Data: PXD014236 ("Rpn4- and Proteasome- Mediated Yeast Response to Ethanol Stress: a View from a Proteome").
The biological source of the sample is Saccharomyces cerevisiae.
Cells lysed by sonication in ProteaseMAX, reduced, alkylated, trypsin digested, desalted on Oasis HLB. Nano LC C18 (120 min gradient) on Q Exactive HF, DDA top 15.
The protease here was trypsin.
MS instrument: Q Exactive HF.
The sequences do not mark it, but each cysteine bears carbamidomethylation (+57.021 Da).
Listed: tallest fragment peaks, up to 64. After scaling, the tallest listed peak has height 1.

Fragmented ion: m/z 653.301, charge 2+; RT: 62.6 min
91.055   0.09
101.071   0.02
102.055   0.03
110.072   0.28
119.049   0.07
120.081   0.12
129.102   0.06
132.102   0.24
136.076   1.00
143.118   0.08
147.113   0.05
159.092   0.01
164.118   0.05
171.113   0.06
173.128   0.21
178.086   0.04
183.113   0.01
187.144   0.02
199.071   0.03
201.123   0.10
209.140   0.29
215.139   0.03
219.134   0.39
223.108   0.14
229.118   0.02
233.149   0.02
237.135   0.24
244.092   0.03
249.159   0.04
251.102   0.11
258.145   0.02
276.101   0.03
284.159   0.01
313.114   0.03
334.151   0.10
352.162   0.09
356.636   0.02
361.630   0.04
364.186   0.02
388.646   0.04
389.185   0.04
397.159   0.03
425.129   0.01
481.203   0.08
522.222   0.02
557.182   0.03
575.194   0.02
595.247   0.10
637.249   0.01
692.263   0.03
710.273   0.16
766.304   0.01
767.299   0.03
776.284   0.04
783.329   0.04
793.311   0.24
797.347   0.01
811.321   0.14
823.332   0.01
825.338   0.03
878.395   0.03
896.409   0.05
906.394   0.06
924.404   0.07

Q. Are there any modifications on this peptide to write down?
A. No.

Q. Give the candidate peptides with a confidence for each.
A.
  HVDENDTLYSL: 99%

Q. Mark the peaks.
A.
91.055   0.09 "unknown"
101.071   0.02 "unknown"
102.055   0.03 "Imm-E"
110.072   0.28 "Imm-H"
119.049   0.07 "unknown"
120.081   0.12 "unknown"
129.102   0.06 "unknown"
132.102   0.24 "y1"
136.076   1.00 "Imm-Y"
143.118   0.08 "unknown"
147.113   0.05 "unknown"
159.092   0.01 "unknown"
164.118   0.05 "unknown"
171.113   0.06 "unknown"
173.128   0.21 "unknown"
178.086   0.04 "unknown"
183.113   0.01 "unknown"
187.144   0.02 "internal TL-CO"
199.071   0.03 "unknown"
201.123   0.10 "y2-H2O"
209.140   0.29 "a2"
215.139   0.03 "internal TL"
219.134   0.39 "y2"
223.108   0.14 "internal YS-CO"
229.118   0.02 "unknown"
233.149   0.02 "unknown"
237.135   0.24 "b2"
244.092   0.03 "internal EN"
249.159   0.04 "unknown"
251.102   0.11 "internal YS"
258.145   0.02 "unknown"
276.101   0.03 "unknown"
284.159   0.01 "unknown"
313.114   0.03 "unknown"
334.151   0.10 "b3-H2O"
352.162   0.09 "b3"
356.636   0.02 "unknown"
361.630   0.04 "unknown"
364.186   0.02 "y3-H2O"
388.646   0.04 "unknown"
389.185   0.04 "unknown"
397.159   0.03 "b7-H2O++"
425.129   0.01 "unknown"
481.203   0.08 "b4"
522.222   0.02 "unknown"
557.182   0.03 "unknown"
575.194   0.02 "unknown"
595.247   0.10 "b5"
637.249   0.01 "unknown"
692.263   0.03 "b6-H2O"
710.273   0.16 "b6"
766.304   0.01 "unknown"
767.299   0.03 "unknown"
776.284   0.04 "unknown"
783.329   0.04 "a7"
793.311   0.24 "b7-H2O"
797.347   0.01 "unknown"
811.321   0.14 "b7"
823.332   0.01 "unknown"
825.338   0.03 "unknown"
878.395   0.03 "unknown"
896.409   0.05 "a8"
906.394   0.06 "b8-H2O"
924.404   0.07 "b8"